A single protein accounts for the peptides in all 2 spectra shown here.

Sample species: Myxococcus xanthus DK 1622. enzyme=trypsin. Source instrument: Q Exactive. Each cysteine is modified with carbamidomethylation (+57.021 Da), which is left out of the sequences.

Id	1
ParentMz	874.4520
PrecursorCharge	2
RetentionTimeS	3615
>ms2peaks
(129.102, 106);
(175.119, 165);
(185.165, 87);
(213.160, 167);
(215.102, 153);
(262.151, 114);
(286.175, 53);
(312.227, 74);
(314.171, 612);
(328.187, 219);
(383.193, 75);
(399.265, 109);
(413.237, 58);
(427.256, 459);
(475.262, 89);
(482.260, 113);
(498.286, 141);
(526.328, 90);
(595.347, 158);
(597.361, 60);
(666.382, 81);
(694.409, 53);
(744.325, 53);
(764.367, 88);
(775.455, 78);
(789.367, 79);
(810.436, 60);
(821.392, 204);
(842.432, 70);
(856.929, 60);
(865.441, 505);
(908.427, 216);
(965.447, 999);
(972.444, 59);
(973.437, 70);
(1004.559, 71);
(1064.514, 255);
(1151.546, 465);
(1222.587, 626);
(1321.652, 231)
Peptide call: VDVLVASVGSGGTMGGVSR, almost certain, 99%
Peak annotations: y1 = 175.119, VL-CO internal = 185.165, VL internal = 213.160, b2 = 215.102, y2 = 262.151, a3 = 286.175, VLV internal = 312.227, b3 = 314.171, DVL internal = 328.187, b4 = 427.256, y5 = 475.262, b5 = 526.328, b6 = 597.361, b7-H2O = 666.382, y8 = 764.367, y9 = 821.392, precursor-H2O++ = 865.441, y10 = 908.427, y11 = 965.447, y12 = 1064.514, y13 = 1151.546, y14 = 1222.587, y15 = 1321.652

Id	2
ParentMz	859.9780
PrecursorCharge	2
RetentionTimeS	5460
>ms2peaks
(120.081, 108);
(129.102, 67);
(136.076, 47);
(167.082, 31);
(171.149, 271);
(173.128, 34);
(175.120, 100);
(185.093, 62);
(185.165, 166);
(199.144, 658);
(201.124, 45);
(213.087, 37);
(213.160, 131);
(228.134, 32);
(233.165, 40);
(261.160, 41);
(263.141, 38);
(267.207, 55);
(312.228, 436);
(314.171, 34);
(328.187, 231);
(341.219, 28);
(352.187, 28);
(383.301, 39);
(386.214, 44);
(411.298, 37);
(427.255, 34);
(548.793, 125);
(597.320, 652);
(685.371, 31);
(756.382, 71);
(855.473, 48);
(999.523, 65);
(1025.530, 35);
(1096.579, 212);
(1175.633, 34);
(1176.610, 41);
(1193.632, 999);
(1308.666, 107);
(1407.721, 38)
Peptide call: VVLVDPPGSGLFTYVR, almost certain, 99%
Peak annotations: Imm-F = 120.081, Imm-Y = 136.076, a2 = 171.149, y1 = 175.120, DP-CO internal = 185.093, VL-CO internal = 185.165, b2 = 199.144, DP internal = 213.087, VL internal = 213.160, LF-CO internal = 233.165, LF internal = 261.160, YV internal = 263.141, b3 = 312.228, LVD internal = 328.187, a4 = 383.301, b4 = 411.298, VLVD internal = 427.255, y10++ = 548.793, y11++ = 597.320, y5 = 685.371, y7 = 855.473, y9 = 999.523, y10 = 1096.579, y11-NH3 = 1176.610, y11 = 1193.632, y12 = 1308.666, y13 = 1407.721

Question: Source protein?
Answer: Cysteine synthase (MXAN_4171, Q1D4S7).

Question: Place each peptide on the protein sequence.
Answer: VDVLVASVGSGGTMGGVSR (172-190), VVLVDPPGSGLFTYVR (201-216).

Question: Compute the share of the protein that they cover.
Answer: They account for 35 of the protein's 330 residues (11%).